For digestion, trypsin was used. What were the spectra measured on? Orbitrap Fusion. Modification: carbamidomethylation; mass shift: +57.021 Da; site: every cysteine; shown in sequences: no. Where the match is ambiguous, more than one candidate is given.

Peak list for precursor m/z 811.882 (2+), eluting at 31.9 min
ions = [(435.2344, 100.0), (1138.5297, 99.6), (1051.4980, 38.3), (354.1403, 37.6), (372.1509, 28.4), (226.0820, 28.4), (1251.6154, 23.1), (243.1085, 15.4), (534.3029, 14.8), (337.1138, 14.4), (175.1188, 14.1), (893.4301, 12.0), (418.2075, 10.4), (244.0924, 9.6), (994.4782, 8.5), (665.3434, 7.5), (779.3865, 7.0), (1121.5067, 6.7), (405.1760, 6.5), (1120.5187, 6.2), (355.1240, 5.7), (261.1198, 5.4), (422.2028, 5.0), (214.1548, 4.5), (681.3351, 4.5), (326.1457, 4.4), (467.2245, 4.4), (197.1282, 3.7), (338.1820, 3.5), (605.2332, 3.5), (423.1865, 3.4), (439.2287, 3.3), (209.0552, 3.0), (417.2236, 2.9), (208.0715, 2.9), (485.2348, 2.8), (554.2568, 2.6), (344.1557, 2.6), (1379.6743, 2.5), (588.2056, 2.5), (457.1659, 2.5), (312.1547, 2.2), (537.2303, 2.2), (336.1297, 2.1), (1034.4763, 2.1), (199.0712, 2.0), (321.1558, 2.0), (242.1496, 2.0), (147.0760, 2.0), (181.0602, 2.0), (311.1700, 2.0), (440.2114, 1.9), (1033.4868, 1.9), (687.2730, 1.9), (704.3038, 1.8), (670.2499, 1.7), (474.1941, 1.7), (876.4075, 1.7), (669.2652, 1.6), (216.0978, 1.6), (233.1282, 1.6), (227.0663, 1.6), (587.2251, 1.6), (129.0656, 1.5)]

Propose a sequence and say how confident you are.
#1 ENQISGTNNMVPYR (0.99)

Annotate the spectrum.
- 175.1188: y1
- 197.1282: internal VP
- 214.1548: internal QI-CO
- 216.0978: a2
- 226.0820: b2-H2O
- 227.0663: b2-NH3
- 242.1496: internal QI
- 243.1085: internal NQ
- 244.0924: b2
- 321.1558: y2-NH3
- 338.1820: y2
- 344.1557: a3
- 354.1403: b3-H2O
- 355.1240: b3-NH3
- 372.1509: b3
- 417.2236: y3-H2O
- 418.2075: y3-NH3
- 435.2344: y3
- 467.2245: b4-H2O
- 485.2348: b4
- 534.3029: y4
- 554.2568: b5-H2O
- 665.3434: y5
- 681.3351: y12-H2O++
- 779.3865: y6
- 876.4075: y7-NH3
- 893.4301: y7
- 994.4782: y8
- 1033.4868: y9-H2O
- 1034.4763: y9-NH3
- 1051.4980: y9
- 1120.5187: y10-H2O
- 1121.5067: y10-NH3
- 1138.5297: y10
- 1251.6154: y11
- 1379.6743: y12

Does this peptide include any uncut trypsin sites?
No missed cleavages.